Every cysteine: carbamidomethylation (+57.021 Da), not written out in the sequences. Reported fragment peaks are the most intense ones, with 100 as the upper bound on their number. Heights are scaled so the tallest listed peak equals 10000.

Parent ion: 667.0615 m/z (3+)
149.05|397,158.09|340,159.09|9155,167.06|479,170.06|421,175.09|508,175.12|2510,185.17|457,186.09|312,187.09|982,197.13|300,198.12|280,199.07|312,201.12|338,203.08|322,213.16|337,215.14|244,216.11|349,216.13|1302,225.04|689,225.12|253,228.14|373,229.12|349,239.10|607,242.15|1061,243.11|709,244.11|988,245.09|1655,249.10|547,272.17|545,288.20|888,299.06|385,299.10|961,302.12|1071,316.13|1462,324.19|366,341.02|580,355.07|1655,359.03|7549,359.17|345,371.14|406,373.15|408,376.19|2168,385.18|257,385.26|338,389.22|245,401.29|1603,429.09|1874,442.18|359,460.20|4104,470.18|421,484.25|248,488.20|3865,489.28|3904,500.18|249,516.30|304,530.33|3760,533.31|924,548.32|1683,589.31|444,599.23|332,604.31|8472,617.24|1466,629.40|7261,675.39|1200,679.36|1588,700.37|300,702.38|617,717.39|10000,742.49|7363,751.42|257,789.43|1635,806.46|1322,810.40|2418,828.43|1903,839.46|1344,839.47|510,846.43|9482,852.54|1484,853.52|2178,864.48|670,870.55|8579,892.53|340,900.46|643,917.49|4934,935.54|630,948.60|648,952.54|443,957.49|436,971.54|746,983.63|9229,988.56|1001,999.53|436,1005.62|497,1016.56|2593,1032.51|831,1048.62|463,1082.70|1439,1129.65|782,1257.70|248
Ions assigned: 175.12 (y1), 288.20 (y2), 401.29 (y3), 530.33 (y4), 629.40 (y5), 742.49 (y6), 870.55 (y7), 983.63 (y8), 1082.70 (y9), 892.53 (y16++), 216.13 (b2), 533.31 (b5), 675.39 (b7), 789.43 (b8), 917.49 (b9), 1016.56 (b10), 1129.65 (b11), 1257.70 (b12), 158.09 (y1-NH3), 852.54 (y7-H2O), 853.52 (y7-NH3), 198.12 (b2-H2O), 900.46 (b9-NH3), 999.53 (b10-NH3), 988.56 (a10), 242.15 (int GLA), 385.18 (int AANQ), 389.22 (int FGLA)
Sequence: SKFGLAANQVLQLVEILR [99%]
Mods: none
Monoisotopic mass: 1998.1626 Da
Mass error: +0.0 ppm
Intensity explained: 39%
Bond coverage: 13 of 17
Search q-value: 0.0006

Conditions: Organism: Enterobacter cloacae. The study tests whether the membrane-permeabilizing enhancer NV716 lets oxadiazolone (OX) and cyclipostin/cyclophostin (CyC) inhibitors act on Enterobacter cloacae. It identifies their protein targets by click-chemistry activity-based protein profiling. Cultures were treated with alkyne probes iBPyneOX or CyC32yne plus NV716, or DMSO plus NV716 as the control. Biotin-clicked proteins were enriched on streptavidin and compared by label-free quantification. The sample: strain: ATCC 23355; material: cell lysate; extract: streptavidin enrichment of click-labelled proteins. Digestion protease: trypsin. The data come from Q Exactive Plus. Processing: isotope clusters collapsed and converted to charge 1; other peaks left as measured.